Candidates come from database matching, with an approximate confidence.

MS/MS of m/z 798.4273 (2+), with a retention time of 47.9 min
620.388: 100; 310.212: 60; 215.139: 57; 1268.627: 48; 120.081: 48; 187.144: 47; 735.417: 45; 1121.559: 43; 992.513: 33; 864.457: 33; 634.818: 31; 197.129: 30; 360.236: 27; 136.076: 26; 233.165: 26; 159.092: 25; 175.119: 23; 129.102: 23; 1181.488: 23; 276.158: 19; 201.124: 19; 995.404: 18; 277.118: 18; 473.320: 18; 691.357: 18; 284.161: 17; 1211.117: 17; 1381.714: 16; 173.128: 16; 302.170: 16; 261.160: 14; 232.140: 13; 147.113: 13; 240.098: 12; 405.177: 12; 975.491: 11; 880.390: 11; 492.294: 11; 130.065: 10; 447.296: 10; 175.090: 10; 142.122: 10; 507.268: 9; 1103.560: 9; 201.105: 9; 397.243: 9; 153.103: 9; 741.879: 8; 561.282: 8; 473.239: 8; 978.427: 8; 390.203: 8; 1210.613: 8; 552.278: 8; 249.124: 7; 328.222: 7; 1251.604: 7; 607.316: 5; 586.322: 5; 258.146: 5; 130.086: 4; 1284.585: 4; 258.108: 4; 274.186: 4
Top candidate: LTIFEQEN(deam)FLGRK (near certain)
Mods: deamidation on N8 | Formula: C73H114N18O22 | Calculated monoisotopic mass: 1594.8355 Da | Precursor mass error: +2.8 ppm | Cleavages seen: 11 of 12 | From protein: Beta-crystallin A4 (CRYBA4, P11842) | Location: 121-133 | Observed mass: 1594.840 Da | Residues the ladder does not order: G11-R12
Identified fragments:
m/z 120.081: imm(F)
m/z 129.102: y1-18
m/z 130.086: y1-17
m/z 147.113: y1
m/z 187.144: a2
m/z 197.129: b2-18
m/z 215.139: b2
m/z 233.165: int IF-28
m/z 240.098: int EQ-18
m/z 249.124: int FE-28
m/z 258.108: int EQ
m/z 261.160: int IF
m/z 277.118: int FE
m/z 310.212: b3-18
m/z 328.222: b3
m/z 360.236: y3
m/z 390.203: int IFE
m/z 405.177: int FEQ
m/z 473.320: y4
m/z 552.278: y9-18^2
m/z 561.282: y9^2
m/z 586.322: b5-18
m/z 620.388: y5
m/z 634.818: y10^2
m/z 691.357: y11^2
m/z 735.417: y6
m/z 741.879: y12^2
m/z 864.457: y7
m/z 975.491: y8-17
m/z 992.513: y8
m/z 1121.559: y9
m/z 1251.604: y10-17
m/z 1268.627: y10
m/z 1381.714: y11

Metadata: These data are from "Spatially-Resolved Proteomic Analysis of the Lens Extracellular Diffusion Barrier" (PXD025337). Sample species: Bos taurus. Cleavage enzyme: trypsin. Run on Q Exactive Plus, fragmented with HCD.